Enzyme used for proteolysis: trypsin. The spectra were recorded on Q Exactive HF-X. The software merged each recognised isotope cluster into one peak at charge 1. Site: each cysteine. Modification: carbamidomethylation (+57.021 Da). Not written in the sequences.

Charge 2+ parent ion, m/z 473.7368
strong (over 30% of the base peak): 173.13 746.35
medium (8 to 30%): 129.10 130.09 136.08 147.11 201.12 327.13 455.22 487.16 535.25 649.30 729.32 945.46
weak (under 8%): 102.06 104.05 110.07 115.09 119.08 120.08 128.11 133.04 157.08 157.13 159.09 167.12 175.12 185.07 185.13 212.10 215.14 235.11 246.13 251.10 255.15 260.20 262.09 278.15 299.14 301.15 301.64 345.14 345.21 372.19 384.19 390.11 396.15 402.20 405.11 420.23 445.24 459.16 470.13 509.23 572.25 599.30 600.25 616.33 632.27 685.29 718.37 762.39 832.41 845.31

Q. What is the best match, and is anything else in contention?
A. SLPNDCLK
ID confidence: 99%
Lower-ranked matches: nothing close

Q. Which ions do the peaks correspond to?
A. 746.35 y6, 173.13 a2, 649.30 y5, 129.10 y1-H2O, 147.11 y1, 201.12 b2, 729.32 y6-NH3, 327.13 internal PND, 487.16 internal PNDC, 535.25 y4, 130.09 y1-NH3, 420.23 y3, 133.04 C(cam) immonium, 212.10 internal PN, 600.25 internal PNDCL, 632.27 y5-NH3, 260.20 y2, 509.23 b5-H2O, 390.11 internal NDC

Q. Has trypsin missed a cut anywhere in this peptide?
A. Missed cleavages: none.

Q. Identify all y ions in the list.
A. y1, y2, y3, y4, y5 and y6.

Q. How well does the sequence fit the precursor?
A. Taking 473.7368 as the calculated m/z, the error equals +0.1 ppm.

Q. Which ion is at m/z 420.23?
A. m/z 420.23 is labelled y3, which refers to the last 3 residues (CLK), charge 1+.